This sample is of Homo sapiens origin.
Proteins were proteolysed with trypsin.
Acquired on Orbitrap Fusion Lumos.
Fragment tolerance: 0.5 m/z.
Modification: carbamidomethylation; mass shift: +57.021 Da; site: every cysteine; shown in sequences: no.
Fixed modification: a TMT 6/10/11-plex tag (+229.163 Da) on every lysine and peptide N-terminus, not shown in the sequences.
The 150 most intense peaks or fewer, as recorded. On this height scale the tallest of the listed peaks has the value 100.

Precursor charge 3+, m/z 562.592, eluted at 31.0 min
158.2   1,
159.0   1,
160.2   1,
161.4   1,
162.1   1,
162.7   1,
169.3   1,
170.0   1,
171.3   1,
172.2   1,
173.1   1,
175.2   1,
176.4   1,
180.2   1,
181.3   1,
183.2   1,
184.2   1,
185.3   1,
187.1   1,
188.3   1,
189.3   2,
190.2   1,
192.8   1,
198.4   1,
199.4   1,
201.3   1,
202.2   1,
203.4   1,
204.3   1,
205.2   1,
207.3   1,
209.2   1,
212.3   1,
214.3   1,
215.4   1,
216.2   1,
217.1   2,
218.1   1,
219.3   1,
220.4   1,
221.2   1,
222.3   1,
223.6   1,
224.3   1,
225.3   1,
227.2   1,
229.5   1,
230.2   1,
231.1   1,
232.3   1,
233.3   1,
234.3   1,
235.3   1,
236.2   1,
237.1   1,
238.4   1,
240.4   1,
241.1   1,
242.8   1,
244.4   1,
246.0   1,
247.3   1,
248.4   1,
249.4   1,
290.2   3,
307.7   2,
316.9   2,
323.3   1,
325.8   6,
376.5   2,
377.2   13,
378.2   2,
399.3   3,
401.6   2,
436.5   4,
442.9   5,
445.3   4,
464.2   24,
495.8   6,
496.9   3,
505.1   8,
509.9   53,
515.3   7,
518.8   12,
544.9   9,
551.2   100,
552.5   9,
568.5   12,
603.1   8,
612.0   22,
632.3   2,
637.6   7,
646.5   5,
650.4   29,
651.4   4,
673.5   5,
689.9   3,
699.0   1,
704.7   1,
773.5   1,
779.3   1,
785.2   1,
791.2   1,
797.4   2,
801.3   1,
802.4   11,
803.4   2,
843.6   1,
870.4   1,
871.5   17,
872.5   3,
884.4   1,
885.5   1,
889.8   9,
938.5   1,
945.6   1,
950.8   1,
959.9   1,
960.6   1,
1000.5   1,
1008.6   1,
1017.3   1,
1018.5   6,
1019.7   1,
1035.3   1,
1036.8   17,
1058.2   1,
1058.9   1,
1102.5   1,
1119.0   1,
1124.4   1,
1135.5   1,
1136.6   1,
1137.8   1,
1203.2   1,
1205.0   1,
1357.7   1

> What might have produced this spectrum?
SLY[+79.9663]ESFVSSSDR [95%]

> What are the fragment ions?
* 290.2 = y2
* 377.2 = y3
* 464.2 = y4
* 551.2 = y5
* 650.4 = y6
* 325.8 = y6^2
* 797.4 = y7
* 399.3 = y7^2
* 442.9 = y8^2
* 673.5 = b3
* 802.4 = b4
* 889.8 = b5
* 445.3 = b5^2
* 518.8 = b6^2
* 568.5 = b7^2
* 612.0 = b8^2
* 632.3 = y6-18
* 871.5 = b5-18
* 1018.5 = b6-18
* 509.9 = b6-18^2
* 646.5 = b9-18^2
* 689.9 = b10-18^2
* 378.2 = y3+i
* 651.4 = y6+i
* 803.4 = b4+i
* 872.5 = b5-18+i
* 1019.7 = b6-18+i

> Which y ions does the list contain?
y2, y3, y4, y5, y6, y7 and y8.